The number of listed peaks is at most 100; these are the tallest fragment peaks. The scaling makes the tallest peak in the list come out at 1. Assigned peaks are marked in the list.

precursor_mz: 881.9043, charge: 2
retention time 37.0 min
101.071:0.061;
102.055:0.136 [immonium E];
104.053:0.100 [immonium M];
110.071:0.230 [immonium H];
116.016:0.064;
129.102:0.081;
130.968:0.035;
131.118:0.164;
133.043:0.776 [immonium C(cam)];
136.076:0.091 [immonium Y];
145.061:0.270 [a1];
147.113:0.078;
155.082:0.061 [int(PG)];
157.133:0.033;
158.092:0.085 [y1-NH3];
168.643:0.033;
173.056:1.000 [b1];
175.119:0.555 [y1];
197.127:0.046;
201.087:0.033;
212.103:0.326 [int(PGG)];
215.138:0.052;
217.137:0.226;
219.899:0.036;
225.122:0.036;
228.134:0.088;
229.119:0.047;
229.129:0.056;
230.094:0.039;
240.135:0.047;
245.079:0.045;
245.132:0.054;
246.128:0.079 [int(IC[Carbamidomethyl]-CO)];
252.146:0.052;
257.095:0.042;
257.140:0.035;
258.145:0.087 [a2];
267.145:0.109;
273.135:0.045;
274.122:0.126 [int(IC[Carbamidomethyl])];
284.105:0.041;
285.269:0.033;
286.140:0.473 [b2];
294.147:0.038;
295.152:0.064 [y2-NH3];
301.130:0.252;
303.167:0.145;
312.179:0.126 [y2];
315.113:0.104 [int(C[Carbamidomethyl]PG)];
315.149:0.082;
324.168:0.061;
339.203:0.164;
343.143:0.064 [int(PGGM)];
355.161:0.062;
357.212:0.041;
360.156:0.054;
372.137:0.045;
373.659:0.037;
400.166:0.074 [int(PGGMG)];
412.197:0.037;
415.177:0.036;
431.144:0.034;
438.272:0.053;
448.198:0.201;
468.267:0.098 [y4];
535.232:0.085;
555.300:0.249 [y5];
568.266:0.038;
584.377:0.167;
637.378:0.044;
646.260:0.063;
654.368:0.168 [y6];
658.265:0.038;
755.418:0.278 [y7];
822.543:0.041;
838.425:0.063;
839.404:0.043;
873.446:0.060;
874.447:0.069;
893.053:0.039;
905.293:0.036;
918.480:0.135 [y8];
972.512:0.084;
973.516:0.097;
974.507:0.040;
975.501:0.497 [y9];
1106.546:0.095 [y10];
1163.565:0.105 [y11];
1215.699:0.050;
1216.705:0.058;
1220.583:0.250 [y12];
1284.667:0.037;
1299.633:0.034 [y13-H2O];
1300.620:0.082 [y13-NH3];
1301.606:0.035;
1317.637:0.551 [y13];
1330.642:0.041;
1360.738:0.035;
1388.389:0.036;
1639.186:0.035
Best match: [Carbamyl]-EIC[Carbamidomethyl]PGGMGYTVSGVHR
Estimated confidence: secure, 99%
Molecular formula: C73H115N23O24S2
Calculated mass: 1761.7927 Da
Share of listed intensity explained: 63%
Backbone bonds with an ion: 14 of 15
Species: Homo sapiens
Neutral mass: 1761.794 Da
Order not fixed by the main ion series: G13-V14

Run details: Sample organism: Homo sapiens. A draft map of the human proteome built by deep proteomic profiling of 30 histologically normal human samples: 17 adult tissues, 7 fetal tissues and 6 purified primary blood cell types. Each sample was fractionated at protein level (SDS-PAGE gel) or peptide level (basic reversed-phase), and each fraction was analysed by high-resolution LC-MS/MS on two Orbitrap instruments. Recorded for this sample: clinical group: histologically normal; time: adult; material: platelets; extract: basic reversed-phase peptide fractionation; method: basic reversed-phase fractionation, LTQ Orbitrap Velos; fraction: 04. Protein digestion was performed with trypsin. The spectra were recorded with HCD fragmentation.